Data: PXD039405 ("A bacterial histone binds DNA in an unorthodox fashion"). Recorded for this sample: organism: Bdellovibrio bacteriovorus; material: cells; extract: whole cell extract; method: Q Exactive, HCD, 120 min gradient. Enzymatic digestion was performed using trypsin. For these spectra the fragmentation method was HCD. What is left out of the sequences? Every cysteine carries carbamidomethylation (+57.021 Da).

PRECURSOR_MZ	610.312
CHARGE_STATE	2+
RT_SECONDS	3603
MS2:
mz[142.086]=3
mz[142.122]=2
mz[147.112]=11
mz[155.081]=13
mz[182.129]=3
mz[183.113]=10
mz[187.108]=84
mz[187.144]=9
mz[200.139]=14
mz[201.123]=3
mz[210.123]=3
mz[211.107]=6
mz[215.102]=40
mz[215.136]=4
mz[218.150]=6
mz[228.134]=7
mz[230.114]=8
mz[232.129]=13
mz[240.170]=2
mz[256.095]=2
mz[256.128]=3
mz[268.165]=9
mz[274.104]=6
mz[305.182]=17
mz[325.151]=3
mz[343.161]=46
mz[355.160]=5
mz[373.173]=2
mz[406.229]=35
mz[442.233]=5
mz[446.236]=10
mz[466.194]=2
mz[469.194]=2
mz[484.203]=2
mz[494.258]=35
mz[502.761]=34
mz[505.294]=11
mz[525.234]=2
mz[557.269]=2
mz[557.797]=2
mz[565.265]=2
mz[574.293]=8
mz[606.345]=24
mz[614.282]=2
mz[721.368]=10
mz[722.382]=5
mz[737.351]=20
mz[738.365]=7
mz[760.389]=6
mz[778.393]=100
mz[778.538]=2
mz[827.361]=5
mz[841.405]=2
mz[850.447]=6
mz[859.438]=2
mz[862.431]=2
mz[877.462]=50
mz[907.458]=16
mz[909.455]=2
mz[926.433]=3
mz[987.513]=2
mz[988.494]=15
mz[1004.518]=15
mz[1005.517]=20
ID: DVQVGDTVTSAK
Assignment confidence: almost certain
Not ruled out: -
Modified residues: none | Bonds covered: 10 of 11 | Observed mass: 1218.609 Da
Peaks accounted for: 147.11 y(1) | 187.11 a(2) | 200.14 y(2)-H2O | 201.12 y(2)-NH3 | 215.10 b(2) | 218.15 y(2) | 228.13 int VQ | 274.10 int GDT | 305.18 y(3) | 325.15 b(3)-H2O | 343.16 b(3) | 373.17 int VGDT | 406.23 y(4) | 442.23 b(4) | 494.26 y(10)-H2O^2+ | 505.29 y(5) | 606.35 y(6) | 614.28 b(6) | 721.37 y(7) | 760.39 y(8)-H2O | 778.39 y(8) | 877.46 y(9) | 987.51 y(10)-H2O | 988.49 y(10)-NH3 | 1005.52 y(10)
Likely also present: LTPGIYQGGNAK (2+), giving 446.24 y(5) | 574.29 y(6) | 737.35 y(7) | 907.46 y(9) | 1004.52 y(10)